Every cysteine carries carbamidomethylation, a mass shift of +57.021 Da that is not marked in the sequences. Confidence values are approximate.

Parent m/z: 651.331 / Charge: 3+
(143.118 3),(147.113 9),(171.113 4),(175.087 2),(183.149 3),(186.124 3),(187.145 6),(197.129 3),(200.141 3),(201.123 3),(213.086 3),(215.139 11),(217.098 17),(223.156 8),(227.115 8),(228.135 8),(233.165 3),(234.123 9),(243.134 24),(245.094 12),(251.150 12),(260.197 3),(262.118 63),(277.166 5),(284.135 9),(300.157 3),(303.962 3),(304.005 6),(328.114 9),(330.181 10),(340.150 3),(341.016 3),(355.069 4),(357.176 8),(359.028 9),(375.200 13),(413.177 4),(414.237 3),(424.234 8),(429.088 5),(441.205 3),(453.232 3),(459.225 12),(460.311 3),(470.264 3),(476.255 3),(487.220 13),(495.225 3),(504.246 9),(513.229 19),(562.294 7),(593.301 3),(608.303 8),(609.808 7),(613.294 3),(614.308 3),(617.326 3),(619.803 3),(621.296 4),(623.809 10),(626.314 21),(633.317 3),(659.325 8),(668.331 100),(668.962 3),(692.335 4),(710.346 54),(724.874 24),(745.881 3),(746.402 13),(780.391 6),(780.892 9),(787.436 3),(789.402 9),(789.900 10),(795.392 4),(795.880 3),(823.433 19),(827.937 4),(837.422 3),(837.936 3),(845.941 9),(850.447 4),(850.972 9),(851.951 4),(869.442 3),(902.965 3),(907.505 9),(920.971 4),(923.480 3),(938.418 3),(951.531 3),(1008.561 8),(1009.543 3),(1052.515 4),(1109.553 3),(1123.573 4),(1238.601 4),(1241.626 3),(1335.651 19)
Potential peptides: {"FNLEIPDDGKLPSLEGHA": 0.99}
Modifications: none
Theoretical neutral mass: 1950.9687 Da
Bonds covered: 15 of 17
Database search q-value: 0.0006
Precursor neutral mass: 1950.971 Da
Termini: one end was not made by the enzyme
Order not fixed by the main ion series: S13-L14, H17-A18
Peak assignments: internal GK (186.12), internal NL-CO (200.14), internal SL (201.12), internal PD (213.09), internal LE-CO (215.14), y2 (227.12), internal NL (228.14), a2 (234.12), internal LE (243.13), b2-NH3 (245.09), b2 (262.12), y3 (284.14), internal LEG (300.16), internal PDD (328.11), internal NLE (357.18), b3 (375.20), y4 (413.18), internal DGKL (414.24), internal NLEI (470.26), b4-NH3 (487.22), b4 (504.25), internal PDDGK (513.23), y11 2+ (562.29), y6 (613.29), b5 (617.33), y12 2+ (619.80), internal PSLEGH (621.30), internal PDDGKL (626.31), y13-H2O 2+ (659.33), y13 2+ (668.33), y7-H2O (692.34), y7 (710.35), y14 2+ (724.87), y15-H2O 2+ (780.39), y15-H2O 2+ M+1 (780.89), y15 2+ (789.40), y15 2+ M+1 (789.90), y8 (823.43), y16-NH3 2+ (837.42), y16 2+ (845.94), y17 2+ (902.97), y9 (951.53), y10 (1008.56), y11 (1123.57), y12 (1238.60), y13 (1335.65)

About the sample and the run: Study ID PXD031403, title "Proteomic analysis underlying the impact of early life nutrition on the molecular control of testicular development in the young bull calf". The sample derives from Bos taurus. Experimental condition: material: testes parenchyma. Cleaved with trypsin. MS instrument: Q Exactive | fragmentation: HCD.